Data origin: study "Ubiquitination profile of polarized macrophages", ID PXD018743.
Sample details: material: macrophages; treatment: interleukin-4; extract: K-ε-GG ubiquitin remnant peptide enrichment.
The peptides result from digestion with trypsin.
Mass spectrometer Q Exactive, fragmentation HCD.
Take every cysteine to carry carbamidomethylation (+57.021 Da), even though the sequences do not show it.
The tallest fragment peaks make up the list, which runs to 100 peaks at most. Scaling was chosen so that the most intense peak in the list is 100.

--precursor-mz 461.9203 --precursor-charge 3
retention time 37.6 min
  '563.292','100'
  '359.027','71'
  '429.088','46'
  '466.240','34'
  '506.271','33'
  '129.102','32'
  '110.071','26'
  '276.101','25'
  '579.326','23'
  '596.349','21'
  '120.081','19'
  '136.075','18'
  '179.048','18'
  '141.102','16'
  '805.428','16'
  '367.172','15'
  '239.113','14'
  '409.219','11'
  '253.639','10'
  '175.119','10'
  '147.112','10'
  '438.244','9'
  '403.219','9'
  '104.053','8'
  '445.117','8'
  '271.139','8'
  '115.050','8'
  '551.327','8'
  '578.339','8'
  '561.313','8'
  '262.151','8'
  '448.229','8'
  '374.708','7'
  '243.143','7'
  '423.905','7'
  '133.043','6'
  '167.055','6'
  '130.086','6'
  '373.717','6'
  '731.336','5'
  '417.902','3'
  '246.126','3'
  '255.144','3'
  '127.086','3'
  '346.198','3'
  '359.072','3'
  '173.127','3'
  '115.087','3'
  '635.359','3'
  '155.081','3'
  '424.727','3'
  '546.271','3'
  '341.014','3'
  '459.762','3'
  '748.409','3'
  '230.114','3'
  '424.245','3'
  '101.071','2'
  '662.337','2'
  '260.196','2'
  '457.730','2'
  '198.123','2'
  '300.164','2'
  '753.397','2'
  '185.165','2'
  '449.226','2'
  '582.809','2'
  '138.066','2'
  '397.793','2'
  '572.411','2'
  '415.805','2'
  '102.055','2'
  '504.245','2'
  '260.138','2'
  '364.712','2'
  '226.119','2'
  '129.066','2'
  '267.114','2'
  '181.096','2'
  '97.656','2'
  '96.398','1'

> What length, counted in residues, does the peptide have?
The peptide has 12 residues.

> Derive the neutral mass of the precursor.
1382.739 Da, i.e. (m/z − 1.00728) × 3.

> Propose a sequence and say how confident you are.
{"HTGAVLK[GG]GPFSR": "99%"}

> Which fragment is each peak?
101.071 [int. GA-CO], 110.071 [Imm-H], 120.081 [Imm-F], 127.086 [int. GP-CO], 129.066 [int. GA], 155.081 [int. GP], 175.119 [y1], 230.114 [int. TGA], 239.113 [b2], 253.639 [y4(2+)], 262.151 [y2], 300.164 [int. K[GG]G], 367.172 [b4], 403.219 [y6(2+)], 409.219 [y3], 438.244 [a5], 448.229 [b5-H2O], 459.762 [y7(2+)], 466.240 [b5], 506.271 [y4], 546.271 [y5-NH3], 551.327 [a6], 561.313 [b6-H2O], 563.292 [y5], 579.326 [b6], 805.428 [y6]

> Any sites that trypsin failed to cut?
Missed cleavages: none.